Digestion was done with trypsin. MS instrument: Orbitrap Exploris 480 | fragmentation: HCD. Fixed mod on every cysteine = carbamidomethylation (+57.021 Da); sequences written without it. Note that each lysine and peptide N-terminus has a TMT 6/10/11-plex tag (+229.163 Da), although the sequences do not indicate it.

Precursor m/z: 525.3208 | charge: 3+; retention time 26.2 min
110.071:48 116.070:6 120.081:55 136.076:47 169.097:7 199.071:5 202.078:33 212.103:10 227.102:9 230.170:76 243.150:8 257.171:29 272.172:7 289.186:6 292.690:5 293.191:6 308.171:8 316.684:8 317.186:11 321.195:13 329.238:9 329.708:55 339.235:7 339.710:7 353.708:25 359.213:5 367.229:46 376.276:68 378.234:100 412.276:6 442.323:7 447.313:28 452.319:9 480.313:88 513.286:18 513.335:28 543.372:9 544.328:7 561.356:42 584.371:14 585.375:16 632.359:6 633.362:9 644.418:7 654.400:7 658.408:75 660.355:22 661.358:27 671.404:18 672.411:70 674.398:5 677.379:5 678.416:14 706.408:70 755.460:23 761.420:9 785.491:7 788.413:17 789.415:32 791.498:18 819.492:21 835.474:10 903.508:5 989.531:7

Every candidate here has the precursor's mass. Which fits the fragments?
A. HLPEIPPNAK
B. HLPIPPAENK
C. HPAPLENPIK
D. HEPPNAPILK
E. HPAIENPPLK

Answer: A
Matched b and y ions: 13 for A, 4 for B, 4 for C, 2 for D and 2 for E.

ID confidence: 0.99
Ions assigned:
y1 376.276
y2 447.313
y3 561.356
y4 658.408
y4^2 329.708
y5 755.460
y5^2 378.234
b1 367.229
b2 480.313
b3^2 289.186
b4 706.408
b4^2 353.708
b5 819.492
y3-NH3 544.328
y4-NH3^2 321.195
a1 339.235
a2 452.319
a4 678.416
a5 791.498
int(PN) 212.103
int(PE) 227.102
imm. H 110.071
intact tag 230.170